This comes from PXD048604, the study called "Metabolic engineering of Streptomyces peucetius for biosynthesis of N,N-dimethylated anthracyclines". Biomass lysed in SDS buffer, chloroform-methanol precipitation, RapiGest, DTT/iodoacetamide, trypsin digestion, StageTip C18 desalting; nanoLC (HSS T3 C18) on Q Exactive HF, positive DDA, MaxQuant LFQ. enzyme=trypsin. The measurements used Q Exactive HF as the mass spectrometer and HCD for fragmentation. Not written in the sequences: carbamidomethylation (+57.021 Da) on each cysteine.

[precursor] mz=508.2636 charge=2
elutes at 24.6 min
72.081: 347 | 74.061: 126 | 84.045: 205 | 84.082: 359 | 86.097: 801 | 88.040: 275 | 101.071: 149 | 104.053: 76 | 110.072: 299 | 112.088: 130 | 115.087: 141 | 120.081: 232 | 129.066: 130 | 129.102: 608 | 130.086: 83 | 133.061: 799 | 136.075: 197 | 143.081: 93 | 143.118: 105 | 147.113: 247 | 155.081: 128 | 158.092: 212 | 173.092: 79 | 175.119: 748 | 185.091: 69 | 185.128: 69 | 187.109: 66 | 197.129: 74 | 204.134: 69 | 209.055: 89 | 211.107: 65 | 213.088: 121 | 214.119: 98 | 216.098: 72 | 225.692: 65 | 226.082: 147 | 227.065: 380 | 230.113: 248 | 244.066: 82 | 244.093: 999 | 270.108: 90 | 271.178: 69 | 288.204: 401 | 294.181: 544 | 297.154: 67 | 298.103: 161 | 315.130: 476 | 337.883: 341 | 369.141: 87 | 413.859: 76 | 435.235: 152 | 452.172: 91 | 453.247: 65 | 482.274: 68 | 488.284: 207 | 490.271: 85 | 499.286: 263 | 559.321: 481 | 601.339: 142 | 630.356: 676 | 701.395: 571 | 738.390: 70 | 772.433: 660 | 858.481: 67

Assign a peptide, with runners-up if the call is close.
  DQAAAAAELR (99%)

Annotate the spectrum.
immonium E-H2O	84.05
immonium L/I	86.10
a1	88.04
immonium Q	101.07
immonium R-NH3	112.09
int(AA-CO)	115.09
int(AA)	143.08
y1-NH3	158.09
y1	175.12
int(AAA)	214.12
a2	216.10
b2-H2O	226.08
b2-NH3	227.07
b2	244.09
y2-NH3	271.18
y2	288.20
b3-NH3	298.10
b3	315.13
b4-NH3	369.14
y4	488.28
y5	559.32
y6	630.36
y7	701.40
y8	772.43

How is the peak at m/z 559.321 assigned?
The ion observed at m/z 559.321 is y5. It represents the last 5 residues (AAELR), charge 1+.

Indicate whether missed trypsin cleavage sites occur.
Missed sites: 0.